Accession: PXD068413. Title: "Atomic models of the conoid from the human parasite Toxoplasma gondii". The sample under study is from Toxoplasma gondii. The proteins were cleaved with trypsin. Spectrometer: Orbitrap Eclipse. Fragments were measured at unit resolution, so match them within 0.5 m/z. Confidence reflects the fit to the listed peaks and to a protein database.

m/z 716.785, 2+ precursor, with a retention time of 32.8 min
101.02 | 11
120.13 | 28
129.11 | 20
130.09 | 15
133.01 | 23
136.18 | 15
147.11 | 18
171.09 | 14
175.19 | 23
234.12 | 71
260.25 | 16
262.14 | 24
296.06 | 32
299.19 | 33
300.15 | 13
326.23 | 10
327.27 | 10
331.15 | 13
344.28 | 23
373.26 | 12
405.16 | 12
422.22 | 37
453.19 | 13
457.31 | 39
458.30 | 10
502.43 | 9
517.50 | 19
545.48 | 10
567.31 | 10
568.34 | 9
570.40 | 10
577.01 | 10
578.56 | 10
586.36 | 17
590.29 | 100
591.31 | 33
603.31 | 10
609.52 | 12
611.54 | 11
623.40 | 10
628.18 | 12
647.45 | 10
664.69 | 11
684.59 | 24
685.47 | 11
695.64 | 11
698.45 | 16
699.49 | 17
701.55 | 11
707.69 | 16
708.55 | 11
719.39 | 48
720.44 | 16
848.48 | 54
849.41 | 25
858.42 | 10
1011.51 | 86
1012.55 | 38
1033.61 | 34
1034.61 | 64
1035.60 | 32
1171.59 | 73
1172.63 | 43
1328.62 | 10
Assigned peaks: 175.19 (y1) | 590.29 (y5) | 296.06 (y5 2+) | 719.39 (y6) | 848.48 (y7) | 1011.51 (y8) | 1171.59 (y9) | 586.36 (y9 2+) | 262.14 (b2) | 422.22 (b3) | 405.16 (b3-NH3) | 567.31 (b4-H2O) | 234.12 (a2) | 707.69 (precursor-H2O 2+) | 120.13 (imm(F)) | 136.18 (imm(Y)) | 591.31 (y5 13C) | 720.44 (y6 13C) | 849.41 (y7 13C) | 1012.55 (y8 13C) | 1172.63 (y9 13C)
Proposed peptide: NFC[Carbamidomethyl]YEEPC[Carbamidomethyl]GTR (confidence 99%)
PTMs: carbamidomethylation on C3 and carbamidomethylation on C8
Monoisotopic mass: 1431.5547 Da
Share of listed intensity explained: 53%
Bonds covered: 6 of 10
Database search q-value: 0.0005
Source protein: Micronemal protein 8 (MIC8, Q9BIM7)
Order not fixed by the main ion series: N1-F2, P7-T10